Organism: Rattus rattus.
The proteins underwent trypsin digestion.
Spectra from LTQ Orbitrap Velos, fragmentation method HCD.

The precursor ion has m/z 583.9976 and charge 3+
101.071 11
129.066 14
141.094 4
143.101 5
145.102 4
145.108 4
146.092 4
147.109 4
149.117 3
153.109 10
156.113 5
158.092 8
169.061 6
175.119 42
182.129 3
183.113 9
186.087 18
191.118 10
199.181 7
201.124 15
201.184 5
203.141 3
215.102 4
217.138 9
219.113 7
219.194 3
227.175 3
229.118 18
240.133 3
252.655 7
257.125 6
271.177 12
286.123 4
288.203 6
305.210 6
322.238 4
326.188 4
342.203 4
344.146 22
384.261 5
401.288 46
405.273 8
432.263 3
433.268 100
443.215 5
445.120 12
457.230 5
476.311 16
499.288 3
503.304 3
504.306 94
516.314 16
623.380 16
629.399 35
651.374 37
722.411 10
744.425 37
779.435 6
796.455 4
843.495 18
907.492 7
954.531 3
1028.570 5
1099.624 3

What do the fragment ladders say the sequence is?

Taking the precursor at m/z 583.9976 with its charge of 3+, we get a neutral mass of 1748.971 Da.

y ladder, starting at 19.018 for water plus a proton, read from the C-terminus:
y1 175.119: +156.101 = R
y2 288.203: +113.084 = L/I
y3 401.288: +113.085 = L/I
y4 516.314: +115.026 = D
y5 629.399: +113.085 = L/I
y6 744.425: +115.026 = D
y7 843.495: +99.070 = V
y9 1028.570: +185.075 = a gap consistent with A + N, or G + Q
y10 1099.624: +71.054 = A
Interval from the last y ion to the full peptide (MH+): 650.35 = a gap of unknown composition

b ladder from the N-terminus, baseline proton = 1.007:
b1 433.268: +432.261 = Q with the terminal +304.21
b2 504.306: +71.038 = A
b3 651.374: +147.068 = F
b4 722.411: +71.037 = A
b5 779.435: +57.024 = G
b6 907.492: +128.057 = Q

The matched peptide is (itraq8)-QAFAGQVDLDLLR, calculated mass 1748.973 Da. The masses do not tell L from I, so that choice is not read from the ladders.

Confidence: 99%
Marked peaks:
433.268 b1
504.306 b2
401.288 y3
175.119 y1
651.374 b3
744.425 y6
629.399 y5
344.146 int DLD
229.118 int DL
186.087 int GQ
843.495 y7
476.311 a2
623.380 a3
516.314 y4
201.124 int DL-CO
129.066 int AG
271.177 y2-NH3
101.071 imm. Q
722.411 b4
191.118 int AF-CO
405.273 a1
158.092 y1-NH3
907.492 b6
199.181 int LL-CO
219.113 int AF
288.203 y2
305.210 cleaved tag
257.125 int AGQ
779.435 b5
443.215 int VDLD
384.261 y3-NH3
1028.570 y9
457.230 int DLDL
342.203 int LDL
215.102 int VD
499.288 y4-NH3
954.531 y8-NH3
227.175 int LL
1099.624 y10